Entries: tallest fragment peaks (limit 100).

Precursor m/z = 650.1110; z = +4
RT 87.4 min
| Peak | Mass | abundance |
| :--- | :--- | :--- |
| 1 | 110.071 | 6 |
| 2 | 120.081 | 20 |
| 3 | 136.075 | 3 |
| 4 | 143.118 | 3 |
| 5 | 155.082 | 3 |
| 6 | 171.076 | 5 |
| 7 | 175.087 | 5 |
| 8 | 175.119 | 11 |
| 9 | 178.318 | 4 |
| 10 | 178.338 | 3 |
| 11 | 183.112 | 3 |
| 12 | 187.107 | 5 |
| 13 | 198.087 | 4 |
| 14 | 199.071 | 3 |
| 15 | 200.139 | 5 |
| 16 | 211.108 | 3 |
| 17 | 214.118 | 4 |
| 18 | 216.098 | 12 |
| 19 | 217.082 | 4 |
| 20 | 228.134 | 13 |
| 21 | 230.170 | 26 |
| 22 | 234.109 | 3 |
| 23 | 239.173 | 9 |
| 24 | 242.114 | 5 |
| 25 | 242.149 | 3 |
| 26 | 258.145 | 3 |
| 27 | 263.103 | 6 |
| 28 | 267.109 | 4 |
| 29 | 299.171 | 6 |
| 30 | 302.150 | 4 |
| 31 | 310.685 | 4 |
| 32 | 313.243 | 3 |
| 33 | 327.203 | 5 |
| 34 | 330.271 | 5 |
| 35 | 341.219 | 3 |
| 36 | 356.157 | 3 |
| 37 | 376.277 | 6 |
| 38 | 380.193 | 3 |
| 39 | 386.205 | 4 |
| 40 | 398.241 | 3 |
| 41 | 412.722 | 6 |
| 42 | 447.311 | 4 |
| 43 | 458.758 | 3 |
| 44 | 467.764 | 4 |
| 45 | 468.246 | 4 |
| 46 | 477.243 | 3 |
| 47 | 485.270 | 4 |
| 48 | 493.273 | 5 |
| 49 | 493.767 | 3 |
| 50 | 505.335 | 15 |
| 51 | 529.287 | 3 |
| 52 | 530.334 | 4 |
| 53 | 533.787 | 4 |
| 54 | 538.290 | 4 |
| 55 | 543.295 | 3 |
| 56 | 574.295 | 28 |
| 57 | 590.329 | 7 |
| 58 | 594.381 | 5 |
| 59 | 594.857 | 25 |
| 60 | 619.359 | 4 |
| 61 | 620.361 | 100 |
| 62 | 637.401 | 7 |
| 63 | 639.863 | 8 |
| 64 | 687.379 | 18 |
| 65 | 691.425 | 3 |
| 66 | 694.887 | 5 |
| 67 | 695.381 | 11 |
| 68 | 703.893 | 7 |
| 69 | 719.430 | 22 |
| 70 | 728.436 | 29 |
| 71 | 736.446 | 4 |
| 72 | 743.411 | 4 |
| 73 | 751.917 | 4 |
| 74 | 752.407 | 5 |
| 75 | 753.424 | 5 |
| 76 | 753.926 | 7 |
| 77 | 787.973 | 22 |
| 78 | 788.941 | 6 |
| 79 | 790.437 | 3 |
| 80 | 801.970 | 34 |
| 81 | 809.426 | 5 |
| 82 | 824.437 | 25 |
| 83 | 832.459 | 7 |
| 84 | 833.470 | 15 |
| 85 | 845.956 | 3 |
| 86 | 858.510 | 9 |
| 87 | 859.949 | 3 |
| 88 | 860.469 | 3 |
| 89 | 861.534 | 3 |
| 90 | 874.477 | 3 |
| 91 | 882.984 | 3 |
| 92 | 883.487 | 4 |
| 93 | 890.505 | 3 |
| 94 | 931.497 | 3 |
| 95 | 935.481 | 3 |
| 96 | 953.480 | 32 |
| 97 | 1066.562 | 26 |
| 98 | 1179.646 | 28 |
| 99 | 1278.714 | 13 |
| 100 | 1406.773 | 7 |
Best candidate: K[TMT6plex]FDVNTSAVQVLIEHIGNLDR
Confidence in the match: 99%
Mass error: -1.0 ppm; Share of listed intensity explained: 67%; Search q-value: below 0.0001; From protein: Clathrin heavy chain 1 (CLTC, Q00610); Organism: Homo sapiens; Measured neutral mass: 2596.415 Da; Order taken from the database: K1-F2, G17-D20
Interpreted peaks:
620.361: b3
953.480: y8
574.295: y5
1179.646: y10
230.170: cleaved tag
1066.562: y9
824.437: y7
719.430: b4
120.081: F immonium
687.379: y6
505.335: b2
833.470: b5
1278.714: y11
228.134: int VQ
216.098: int NT
175.119: y1
695.381: y12-NH3 2+
639.863: y11 2+
590.329: y10 2+
1406.773: y12
753.926: y13 2+ isotope
832.459: y15 2+
703.893: y12 2+
263.103: int FD
412.722: y7 2+
299.171: int AVQ
110.071: H immonium
788.941: y14 2+
493.273: int LIEH
753.424: y13 2+
327.203: int VQV
694.887: y12-H2O 2+
330.271: a1
200.139: int VQ-CO
533.787: y9 2+
310.685: b3 2+
198.087: int NT-H2O
267.109: int EH
883.487: y16 2+ isotope
467.764: b6 2+
214.118: int VN
538.290: b8-NH3 2+
386.205: y3-NH3
398.241: int AVQV
477.243: y8 2+
341.219: int QVL
931.497: y17-NH3 2+
458.758: b6-H2O 2+
380.193: int IEH
258.145: int SAV
874.477: y16-NH3 2+
882.984: y16 2+

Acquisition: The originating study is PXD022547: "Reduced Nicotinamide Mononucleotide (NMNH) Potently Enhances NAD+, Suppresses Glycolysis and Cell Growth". This one is from Homo sapiens. Sample details: material: cultured cells. Protease used: trypsin. Measured on Orbitrap Fusion Lumos (HCD).